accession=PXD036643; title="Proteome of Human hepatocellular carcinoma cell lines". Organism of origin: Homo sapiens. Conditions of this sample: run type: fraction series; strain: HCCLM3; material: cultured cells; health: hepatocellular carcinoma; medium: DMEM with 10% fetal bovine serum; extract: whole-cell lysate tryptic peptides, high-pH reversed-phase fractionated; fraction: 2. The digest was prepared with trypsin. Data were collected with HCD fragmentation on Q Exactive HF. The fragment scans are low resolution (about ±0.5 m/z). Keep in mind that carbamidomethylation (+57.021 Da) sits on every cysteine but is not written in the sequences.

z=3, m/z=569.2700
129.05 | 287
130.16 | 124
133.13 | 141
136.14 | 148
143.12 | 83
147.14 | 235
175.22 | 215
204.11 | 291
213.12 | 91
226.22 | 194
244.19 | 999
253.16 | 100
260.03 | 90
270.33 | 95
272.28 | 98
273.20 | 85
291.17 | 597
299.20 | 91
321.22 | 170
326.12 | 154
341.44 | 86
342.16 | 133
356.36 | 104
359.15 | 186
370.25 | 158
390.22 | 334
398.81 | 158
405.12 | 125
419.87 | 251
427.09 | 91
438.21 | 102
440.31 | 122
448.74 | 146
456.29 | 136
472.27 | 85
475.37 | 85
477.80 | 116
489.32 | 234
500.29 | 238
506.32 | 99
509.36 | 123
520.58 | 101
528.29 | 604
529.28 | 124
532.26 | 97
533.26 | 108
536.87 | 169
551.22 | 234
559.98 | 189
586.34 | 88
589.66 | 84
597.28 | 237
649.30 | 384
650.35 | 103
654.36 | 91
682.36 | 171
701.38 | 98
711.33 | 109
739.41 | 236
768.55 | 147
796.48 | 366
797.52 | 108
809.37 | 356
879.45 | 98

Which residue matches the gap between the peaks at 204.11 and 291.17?
Observed difference: 87.06. Matching residue: serine (S). Residue mass: 87.03.

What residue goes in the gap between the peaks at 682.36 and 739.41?
A difference of 57.05 is observed; it matches glycine (G), residue mass 57.02.

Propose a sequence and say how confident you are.
LREEPGGGTCCVVSGK
Estimated probability: 0.99

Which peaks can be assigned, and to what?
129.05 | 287 [?]
130.16 | 124 [?]
133.13 | 141 [?]
136.14 | 148 [?]
143.12 | 83 [?]
147.14 | 235 [y1]
175.22 | 215 [?]
204.11 | 291 [y2]
213.12 | 91 [?]
226.22 | 194 [?]
244.19 | 999 [?]
253.16 | 100 [b2-NH3]
260.03 | 90 [?]
270.33 | 95 [?]
272.28 | 98 [?]
273.20 | 85 [?]
291.17 | 597 [y3]
299.20 | 91 [?]
321.22 | 170 [?]
326.12 | 154 [?]
341.44 | 86 [?]
342.16 | 133 [?]
356.36 | 104 [?]
359.15 | 186 [?]
370.25 | 158 [b7++]
390.22 | 334 [y4]
398.81 | 158 [b8++]
405.12 | 125 [?]
419.87 | 251 [?]
427.09 | 91 [?]
438.21 | 102 [?]
440.31 | 122 [?]
448.74 | 146 [?]
456.29 | 136 [?]
472.27 | 85 [y5-NH3]
475.37 | 85 [?]
477.80 | 116 [?]
489.32 | 234 [y5]
500.29 | 238 [a4]
506.32 | 99 [?]
509.36 | 123 [?]
520.58 | 101 [?]
528.29 | 604 [b4]
529.28 | 124 [?]
532.26 | 97 [?]
533.26 | 108 [?]
536.87 | 169 [?]
551.22 | 234 [?]
559.98 | 189 [?]
586.34 | 88 [?]
589.66 | 84 [?]
597.28 | 237 [?]
649.30 | 384 [y6]
650.35 | 103 [y6 13C]
654.36 | 91 [y13++ or a6]
682.36 | 171 [b6]
701.38 | 98 [?]
711.33 | 109 [?]
739.41 | 236 [b7]
768.55 | 147 [?]
796.48 | 366 [b8]
797.52 | 108 [b8 13C]
809.37 | 356 [y7]
879.45 | 98 [b9-H2O]

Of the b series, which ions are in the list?
b4, b6, b7 and b8.